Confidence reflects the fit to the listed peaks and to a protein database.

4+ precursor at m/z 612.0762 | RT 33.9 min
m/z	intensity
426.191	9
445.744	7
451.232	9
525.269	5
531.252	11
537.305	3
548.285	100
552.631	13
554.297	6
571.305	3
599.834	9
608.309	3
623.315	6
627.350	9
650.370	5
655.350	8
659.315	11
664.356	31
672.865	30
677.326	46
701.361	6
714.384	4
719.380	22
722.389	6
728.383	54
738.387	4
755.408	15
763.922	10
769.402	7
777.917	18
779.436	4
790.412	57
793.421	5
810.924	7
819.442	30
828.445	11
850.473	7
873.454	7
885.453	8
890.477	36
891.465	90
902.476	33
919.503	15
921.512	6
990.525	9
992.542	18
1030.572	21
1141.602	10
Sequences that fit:
* KLQQEQFKPAEQVTLEPFER (prob. 99%)
Theoretical neutral mass: 2444.2700 Da
Mass error: +2.3 ppm
Explained intensity: 74%
Cleavages seen: 12 of 19
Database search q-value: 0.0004
Annotated peaks: {"548.285": "y4", "891.465": "y7", "790.412": "y6", "728.383": "b12++", "677.326": "y5", "902.476": "b7", "664.356": "b11++", "819.442": "b14-H2O++", "719.380": "b12-H2O++", "1030.572": "b8", "777.917": "b13++", "755.408": "b6", "552.631": "b14+++", "828.445": "b14++", "659.315": "y5-H2O", "599.834": "b10++", "451.232": "y3", "990.525": "y8", "627.350": "b5", "885.453": "b7-NH3", "655.350": "b11-H2O++", "769.402": "b13-NH3++", "873.454": "y7-H2O", "525.269": "internal-PAEQV", "738.387": "b6-NH3"}

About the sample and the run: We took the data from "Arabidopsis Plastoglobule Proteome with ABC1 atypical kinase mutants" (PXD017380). The biological source of the sample is Arabidopsis thaliana. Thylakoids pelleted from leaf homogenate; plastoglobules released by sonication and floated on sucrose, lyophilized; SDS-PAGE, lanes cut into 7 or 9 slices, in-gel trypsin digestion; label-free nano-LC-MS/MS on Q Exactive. The sample: strain: Col-0; time: 2.5 weeks growth; medium: soil, 16 hour photoperiod. The proteins underwent trypsin digestion. Spectra from Q Exactive.